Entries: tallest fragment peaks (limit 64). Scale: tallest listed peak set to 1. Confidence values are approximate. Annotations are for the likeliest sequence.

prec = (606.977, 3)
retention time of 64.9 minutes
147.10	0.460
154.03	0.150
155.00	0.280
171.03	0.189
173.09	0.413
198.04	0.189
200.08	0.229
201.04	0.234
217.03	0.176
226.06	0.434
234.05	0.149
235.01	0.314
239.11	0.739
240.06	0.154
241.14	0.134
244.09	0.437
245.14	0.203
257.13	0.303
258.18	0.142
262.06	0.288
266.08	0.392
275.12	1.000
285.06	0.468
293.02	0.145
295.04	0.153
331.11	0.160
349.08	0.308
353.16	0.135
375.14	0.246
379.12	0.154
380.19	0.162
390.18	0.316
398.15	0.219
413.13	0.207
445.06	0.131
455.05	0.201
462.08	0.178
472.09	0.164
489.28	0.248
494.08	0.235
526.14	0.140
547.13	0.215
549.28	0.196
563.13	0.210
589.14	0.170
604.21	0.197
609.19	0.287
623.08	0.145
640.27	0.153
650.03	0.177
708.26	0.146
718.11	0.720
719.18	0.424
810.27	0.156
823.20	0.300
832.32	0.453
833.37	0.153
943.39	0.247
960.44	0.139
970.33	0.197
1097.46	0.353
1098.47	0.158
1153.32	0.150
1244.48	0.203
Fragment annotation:
m/z 275.12: y2
m/z 147.10: y1
m/z 832.32: y7
m/z 173.09: a2
m/z 1097.46: y9
m/z 390.18: y3
m/z 257.13: y2-H2O
m/z 489.28: y4
m/z 943.39: y8-NH3
m/z 494.08: b8^2
m/z 201.04: b2
m/z 1244.48: y10
m/z 604.21: y5
m/z 549.28: y9^2
m/z 462.08: b4
m/z 1098.47: y9 iso1
m/z 810.27: y13^2
m/z 833.37: y7 iso1
m/z 623.08: y10^2
m/z 960.44: y8
m/z 445.06: b4-NH3
Peptide call: LSM[Oxidation]NLFHQIDDVDKK [near certain]
Modifications: oxidation on M3 | Elemental formula: C79H127N21O26S | Calculated mass: 1817.8982 Da | From protein: Uncharacterized protein ORF125 (ORF125, F1D1E8)

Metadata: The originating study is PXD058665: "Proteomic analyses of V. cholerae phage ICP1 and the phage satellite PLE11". Organisms in this study: Vibrio cholerae O1 biovar El Tor str. N16961 and Vibrio phage ICP1_2006_E. Sample details: strain: ICP1_2006_Dha_E deltaCRISPR deltacas2-3; material: purified ICP1 virions; genotype: PLE-negative host; treatment: infection with ICP1_2006_Dha_E deltaCRISPR deltacas2-3 at MOI 2.5. Proteolysis was carried out with trypsin. The instrument was Orbitrap Fusion Lumos, and the fragmentation method was HCD. Low-resolution MS/MS; allow 0.5 m/z on fragment masses.